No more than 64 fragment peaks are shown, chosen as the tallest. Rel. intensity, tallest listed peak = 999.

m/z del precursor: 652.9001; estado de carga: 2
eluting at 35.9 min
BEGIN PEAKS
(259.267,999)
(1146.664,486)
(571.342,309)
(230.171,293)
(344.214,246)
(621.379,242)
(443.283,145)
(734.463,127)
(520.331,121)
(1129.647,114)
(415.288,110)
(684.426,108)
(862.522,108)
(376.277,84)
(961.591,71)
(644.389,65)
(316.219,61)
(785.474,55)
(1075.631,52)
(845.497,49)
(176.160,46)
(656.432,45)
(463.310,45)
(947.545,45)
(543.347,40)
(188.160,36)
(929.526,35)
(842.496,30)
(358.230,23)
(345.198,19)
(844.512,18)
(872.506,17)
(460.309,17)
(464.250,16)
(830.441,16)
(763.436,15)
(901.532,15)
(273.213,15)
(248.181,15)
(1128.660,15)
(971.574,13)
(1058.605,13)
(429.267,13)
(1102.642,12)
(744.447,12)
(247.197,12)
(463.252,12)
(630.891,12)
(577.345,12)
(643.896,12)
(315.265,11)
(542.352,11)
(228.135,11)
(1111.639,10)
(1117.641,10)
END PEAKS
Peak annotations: {"int VQ": 228.135, "intact tag": 230.171, "a1": 316.219, "b1": 344.214, "y1": 376.277, "a2": 415.288, "b2": 443.283, "y2": 463.310, "y3": 520.331, "a3": 543.347, "b3": 571.342, "y4": 621.379, "precursor-18^2+": 643.896, "precursor-17^2+": 644.389, "a4": 656.432, "b4": 684.426, "y5": 734.463, "b5": 785.474, "b6": 842.496, "y6-18": 844.512, "y6-17": 845.497, "y6": 862.522, "a7": 901.532, "b7": 929.526, "y7": 961.591}
Candidate: (+229.16)-NVQITGSK(+229.16) (confidence 99%)
Modified residues: a TMT 6/10/11-plex tag on the N-terminus and a TMT 6/10/11-plex tag on K8
Formula: C51[13C]8H103N13[15N]2O17
Error: -0.7 ppm
Bonds covered: 7 of 7
From protein: CdaA regulatory protein CdaR (cdaR, O34659)
Position in protein: 170-177
Measured neutral mass: 1303.786 Da

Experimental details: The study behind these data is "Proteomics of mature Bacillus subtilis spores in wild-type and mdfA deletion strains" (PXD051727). The sample comes from Bacillus subtilis PY79. Digested with trypsin. Instrument of acquisition: Orbitrap Fusion.